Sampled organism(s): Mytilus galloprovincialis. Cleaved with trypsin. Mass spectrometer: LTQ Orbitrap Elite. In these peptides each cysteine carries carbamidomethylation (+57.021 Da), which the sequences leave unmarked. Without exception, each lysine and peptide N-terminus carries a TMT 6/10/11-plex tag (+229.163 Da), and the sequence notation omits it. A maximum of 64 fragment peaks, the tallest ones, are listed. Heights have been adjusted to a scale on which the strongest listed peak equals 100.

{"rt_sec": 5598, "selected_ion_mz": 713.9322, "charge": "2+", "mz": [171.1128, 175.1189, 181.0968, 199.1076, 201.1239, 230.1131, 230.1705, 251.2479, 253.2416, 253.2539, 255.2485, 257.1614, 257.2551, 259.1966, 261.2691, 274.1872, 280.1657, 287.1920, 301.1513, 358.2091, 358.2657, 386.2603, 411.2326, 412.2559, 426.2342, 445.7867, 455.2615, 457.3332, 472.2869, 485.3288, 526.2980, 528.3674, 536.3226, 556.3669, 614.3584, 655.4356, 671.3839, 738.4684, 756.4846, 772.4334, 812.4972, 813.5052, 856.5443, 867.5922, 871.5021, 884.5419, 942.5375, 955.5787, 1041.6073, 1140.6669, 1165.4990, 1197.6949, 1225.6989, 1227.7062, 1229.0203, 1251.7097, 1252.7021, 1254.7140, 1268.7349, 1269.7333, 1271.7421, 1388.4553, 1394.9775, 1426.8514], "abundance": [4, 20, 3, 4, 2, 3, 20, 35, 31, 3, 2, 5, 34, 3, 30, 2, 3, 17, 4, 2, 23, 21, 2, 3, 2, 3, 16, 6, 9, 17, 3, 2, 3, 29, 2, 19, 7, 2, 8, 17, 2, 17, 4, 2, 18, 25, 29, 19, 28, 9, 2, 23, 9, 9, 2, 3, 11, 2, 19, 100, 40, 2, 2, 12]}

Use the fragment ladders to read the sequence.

The precursor appears at m/z 713.9322 with charge 2+; its neutral mass is 1425.850 Da.

y ladder from the C-terminus, baseline water + proton = 19.018:
y1 175.1189: +156.1011 = R
y2 274.1872: +99.0683 = V
y4 472.2869: +198.0997 = a mass that would fit P + T
y6 614.3584: +142.0715 = tentatively A + A
y7 671.3839: +57.0255 = G
y8 772.4334: +101.0495 = T
y9 871.5021: +99.0687 = V
y10 942.5375: +71.0354 = A
y11 1041.6073: +99.0698 = V
y12 1140.6669: +99.0596 = V
Taking the last y ion from MH+ leaves 286.19 = G with the terminal +229.16

The b-ion series, read from the N-terminus, with a start of 1.007 (one proton):
b1 287.1920: +286.1847 = G with the terminal +229.16
b2 386.2603: +99.0683 = V
b3 485.3288: +99.0685 = V
b4 556.3669: +71.0381 = A
b5 655.4356: +99.0687 = V
b6 756.4846: +101.0490 = T
b7 813.5052: +57.0206 = G
b8 884.5419: +71.0367 = A
b9 955.5787: +71.0368 = A

So far the sequence reads GVVAVTGAA[198.0997 Da]VR, with masses in place of the unread parts.

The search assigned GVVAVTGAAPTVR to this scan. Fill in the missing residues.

198.0997 Da is PT, whose residues add up to 198.100.
Peptide mass: 1425.851 Da (calculated).

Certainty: secure, 99%
Identified fragments:
171.1128,int. VA
175.1189,y1
181.0968,int. PT-H2O
199.1076,int. PT
201.1239,int. VT
230.1131,int. TGA
230.1705,intact tag
257.1614,y2-NH3
259.1966,a1
274.1872,y2
287.1920,b1
301.1513,int. TGAA
358.2091,y3-NH3
358.2657,a2
386.2603,b2
455.2615,y4-NH3
457.3332,a3
472.2869,y4
485.3288,b3
526.2980,y5-NH3
528.3674,a4
556.3669,b4
614.3584,y6
655.4356,b5
671.3839,y7
738.4684,b6-H2O
756.4846,b6
772.4334,y8
813.5052,b7
856.5443,a8
871.5021,y9
884.5419,b8
942.5375,y10
955.5787,b9
1041.6073,y11
1140.6669,y12
1426.8514,precursor